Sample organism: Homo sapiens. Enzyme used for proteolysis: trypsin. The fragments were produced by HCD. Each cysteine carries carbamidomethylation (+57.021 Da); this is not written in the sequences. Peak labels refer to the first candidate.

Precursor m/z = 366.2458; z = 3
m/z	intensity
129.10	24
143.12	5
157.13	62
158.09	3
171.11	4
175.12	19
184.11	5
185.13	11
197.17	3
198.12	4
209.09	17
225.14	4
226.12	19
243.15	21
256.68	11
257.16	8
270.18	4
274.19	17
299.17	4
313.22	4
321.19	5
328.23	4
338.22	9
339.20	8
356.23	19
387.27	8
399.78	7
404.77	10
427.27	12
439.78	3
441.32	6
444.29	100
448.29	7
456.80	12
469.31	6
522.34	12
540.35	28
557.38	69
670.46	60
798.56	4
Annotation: [(175.12, "y1"), (274.19, "y2"), (387.27, "y3"), (444.29, "y4"), (557.38, "y5"), (670.46, "y6"), (798.56, "y7"), (399.78, "y7^2"), (456.80, "y8^2"), (185.13, "b2"), (299.17, "b3"), (427.27, "b4"), (540.35, "b5"), (158.09, "y1-17"), (257.16, "y2-17"), (448.29, "y8-17^2"), (522.34, "b5-18"), (157.13, "a2"), (143.12, "int IG-28"), (171.11, "int IG"), (243.15, "int NK"), (270.18, "int GLV"), (356.23, "int INK"), (469.31, "int INKL")]
Candidates:
1. AINKLIGLVR (confidence 0.99)
Modifications: none
Explained intensity: 79%
Protein: Glutamyl-tRNA(Gln) amidotransferase subunit B, mitochondrial (GATB, O75879)
Species: Homo sapiens
Stretches of unproven order: A1-I2